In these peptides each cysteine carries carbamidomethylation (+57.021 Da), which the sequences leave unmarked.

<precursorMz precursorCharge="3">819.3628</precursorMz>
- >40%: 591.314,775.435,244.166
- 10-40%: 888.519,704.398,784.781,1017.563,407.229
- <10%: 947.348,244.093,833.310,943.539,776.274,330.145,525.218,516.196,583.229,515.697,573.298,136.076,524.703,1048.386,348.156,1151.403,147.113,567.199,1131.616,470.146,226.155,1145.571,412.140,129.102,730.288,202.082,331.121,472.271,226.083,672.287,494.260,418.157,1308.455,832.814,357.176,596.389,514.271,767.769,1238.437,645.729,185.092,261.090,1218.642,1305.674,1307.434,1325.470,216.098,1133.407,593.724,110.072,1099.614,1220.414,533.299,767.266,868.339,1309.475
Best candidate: CGHIFCN[Deamidated]TCSSNELALPSYPK (prob. 99%)
Chemical formula: C104H158N28O35S3
Monoisotopic mass: 2455.0607 Da
Cleavages seen: 12 of 20
Source protein: RUN and FYVE domain-containing protein 1 (RUFY1, Q96T51)
Protein's organism: Homo sapiens
Stretches of unproven order: C1-C9
Peaks accounted for: 110.072 imm(H) | 129.102 y1-H2O | 136.076 imm(Y) | 147.113 y1 | 185.092 internal PS | 202.082 internal SN | 216.098 internal NE-CO | 226.083 internal NE-H2O | 226.155 y2-H2O | 244.093 internal NE | 244.166 y2 | 330.145 internal PSY-H2O | 348.156 internal PSY | 357.176 internal NEL | 407.229 y3 | 418.157 internal SSNE | 494.260 y4 | 567.199 b9-H2O++ | 573.298 y5-H2O | 591.314 y5 | 704.398 y6 | 775.435 y7 | 776.274 b13-NH3++ | 784.781 b13++ | 832.814 b14-NH3++ | 888.519 y8 | 1017.563 y9 | 1151.403 b9 | 1218.642 y11 | 1238.437 b10 | 1305.674 y12 | 1308.455 b11-NH3 | 1325.470 b11

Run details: Sample from Homo sapiens. Fragmentation mode: HCD.